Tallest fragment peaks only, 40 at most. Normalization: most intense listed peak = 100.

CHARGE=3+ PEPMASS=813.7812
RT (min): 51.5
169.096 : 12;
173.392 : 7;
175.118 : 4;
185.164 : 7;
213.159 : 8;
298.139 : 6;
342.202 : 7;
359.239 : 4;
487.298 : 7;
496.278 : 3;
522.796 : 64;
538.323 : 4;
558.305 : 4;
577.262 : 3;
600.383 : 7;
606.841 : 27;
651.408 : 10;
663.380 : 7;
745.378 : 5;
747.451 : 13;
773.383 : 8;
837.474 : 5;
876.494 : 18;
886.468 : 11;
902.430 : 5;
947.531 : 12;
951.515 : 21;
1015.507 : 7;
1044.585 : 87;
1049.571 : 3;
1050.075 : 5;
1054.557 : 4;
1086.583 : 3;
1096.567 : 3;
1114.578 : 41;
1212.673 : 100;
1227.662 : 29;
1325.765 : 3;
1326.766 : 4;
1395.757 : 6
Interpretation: unknown

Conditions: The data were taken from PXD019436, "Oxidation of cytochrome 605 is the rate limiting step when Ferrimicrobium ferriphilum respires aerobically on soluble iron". Sample source (organism): Ferrimicrobium acidiphilum DSM 19497. Recorded for this sample: run type: fraction series; strain: DSM 19497; material: cells; fraction: basic reverse phase fraction 03. The protein sample was treated with trypsin for digestion. The spectra come from Orbitrap Fusion, and fragmentation was by HCD.